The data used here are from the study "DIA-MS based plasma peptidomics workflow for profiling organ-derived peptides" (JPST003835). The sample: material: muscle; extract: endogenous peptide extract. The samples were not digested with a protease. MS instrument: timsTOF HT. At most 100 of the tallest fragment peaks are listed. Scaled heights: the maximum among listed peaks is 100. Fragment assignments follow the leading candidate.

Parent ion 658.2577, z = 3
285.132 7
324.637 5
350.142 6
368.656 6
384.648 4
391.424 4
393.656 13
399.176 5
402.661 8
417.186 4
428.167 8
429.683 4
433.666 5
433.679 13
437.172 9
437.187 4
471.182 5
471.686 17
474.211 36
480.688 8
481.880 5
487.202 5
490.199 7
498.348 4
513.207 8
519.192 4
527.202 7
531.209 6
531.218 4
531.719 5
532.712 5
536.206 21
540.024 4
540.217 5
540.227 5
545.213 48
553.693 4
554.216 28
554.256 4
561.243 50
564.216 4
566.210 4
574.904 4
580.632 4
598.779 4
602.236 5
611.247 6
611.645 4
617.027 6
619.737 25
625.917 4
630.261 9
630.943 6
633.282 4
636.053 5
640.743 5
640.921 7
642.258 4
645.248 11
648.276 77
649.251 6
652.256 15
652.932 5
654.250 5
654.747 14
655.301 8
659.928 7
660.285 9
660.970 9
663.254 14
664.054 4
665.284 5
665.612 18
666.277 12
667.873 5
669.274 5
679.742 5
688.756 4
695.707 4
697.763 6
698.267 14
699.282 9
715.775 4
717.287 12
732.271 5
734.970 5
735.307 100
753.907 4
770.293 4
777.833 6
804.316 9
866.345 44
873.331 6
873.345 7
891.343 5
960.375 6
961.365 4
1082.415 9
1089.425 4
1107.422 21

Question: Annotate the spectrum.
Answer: 417.186 (y(4)) | 474.211 (y(5)) | 561.243 (y(6)) | 648.276 (y(7)) | 324.637 (y(7)++) | 735.307 (y(8)) | 866.345 (y(9)) | 433.679 (y(9)++) | 1082.415 (y(11)) | 715.775 (y(15)++) | 285.132 (b(2)) | 630.261 (b(5)) | 717.287 (b(6)) | 804.316 (b(7)) | 402.661 (b(7)++) | 891.343 (b(8)) | 1107.422 (b(10)) | 554.216 (b(10)++) | 619.737 (b(11)++) | 663.254 (b(12)++) | 399.176 (y(4)-H2O) | 532.712 (y(11)-H2O++) | 699.282 (b(6)-H2O) | 350.142 (b(6)-H2O++) | 393.656 (b(7)-H2O++) | 873.331 (b(8)-H2O) | 437.172 (b(8)-H2O++) | 960.375 (b(9)-H2O) | 480.688 (b(9)-H2O++) | 1089.425 (b(10)-H2O) | 545.213 (b(10)-H2O++) | 654.250 (b(12)-H2O++) | 697.763 (b(13)-H2O++) | 652.256 (precursor-H2O+++)

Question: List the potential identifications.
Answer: FHEESSSSSEMSSSGGHFG, very high, 99%

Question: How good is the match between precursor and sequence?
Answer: m/z calculated: 658.2586. Resulting error: -1.4 ppm.

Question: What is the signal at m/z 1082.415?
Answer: m/z 1082.415 = y(11); the last 11 residues (SEMSSSGGHFG), charge 1+.

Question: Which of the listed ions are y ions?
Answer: y4, y5, y6, y7, y8, y9, y11 and y15.

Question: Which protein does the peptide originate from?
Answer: Seminal vesicle secretory protein 5 (Svs5, P30933), residues 79 to 97.